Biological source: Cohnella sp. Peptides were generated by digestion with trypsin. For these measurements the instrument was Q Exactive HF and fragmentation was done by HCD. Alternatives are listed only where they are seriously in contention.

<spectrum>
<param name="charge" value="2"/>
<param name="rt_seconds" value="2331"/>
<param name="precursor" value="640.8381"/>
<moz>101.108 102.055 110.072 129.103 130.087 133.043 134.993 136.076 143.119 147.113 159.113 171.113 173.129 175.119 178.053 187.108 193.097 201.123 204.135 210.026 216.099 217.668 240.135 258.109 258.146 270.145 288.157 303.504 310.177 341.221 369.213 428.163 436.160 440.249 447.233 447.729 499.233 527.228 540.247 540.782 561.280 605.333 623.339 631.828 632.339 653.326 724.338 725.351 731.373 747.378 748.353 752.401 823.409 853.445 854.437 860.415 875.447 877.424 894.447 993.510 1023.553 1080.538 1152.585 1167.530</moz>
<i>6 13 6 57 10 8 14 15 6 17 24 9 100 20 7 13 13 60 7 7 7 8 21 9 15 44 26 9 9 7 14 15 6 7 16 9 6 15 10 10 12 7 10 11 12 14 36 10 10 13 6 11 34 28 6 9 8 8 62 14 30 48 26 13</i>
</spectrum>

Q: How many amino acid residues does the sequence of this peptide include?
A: 11 residues in total.

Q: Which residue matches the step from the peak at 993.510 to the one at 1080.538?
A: The gap is 87.028, which matches serine (S), residue mass 87.032.

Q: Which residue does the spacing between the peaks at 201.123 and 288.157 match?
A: The residue mass of serine (S) is 87.032, which matches the gap of 87.034.

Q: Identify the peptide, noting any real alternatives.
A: SLSVAVYNHYK (99%)

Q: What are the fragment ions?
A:
- 101.108: immonium K
- 110.072: immonium H
- 129.103: y1-H2O
- 130.087: y1-NH3
- 136.076: immonium Y
- 143.119: VA-CO internal
- 147.113: y1
- 159.113: SV-CO internal
- 171.113: VA internal
- 173.129: a2
- 187.108: SV internal
- 201.123: b2
- 240.135: SVA-H2O internal
- 258.146: SVA internal
- 270.145: b3-H2O
- 288.157: b3
- 310.177: y2
- 369.213: b4-H2O
- 440.249: b5-H2O
- 447.233: y3
- 447.729: y7^2
- 540.782: y9^2
- 561.280: y4
- 631.828: precursor-H2O^2
- 724.338: y5
- 823.409: y6
- 877.424: y7-NH3
- 894.447: y7
- 993.510: y8
- 1080.538: y9

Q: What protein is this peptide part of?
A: ATP-dependent Clp protease ATP-binding subunit ClpX (clpX, A0A3D9KMQ1, Cohnella phaseoli), residues 84 to 94; number of other genes with the same peptide: 1.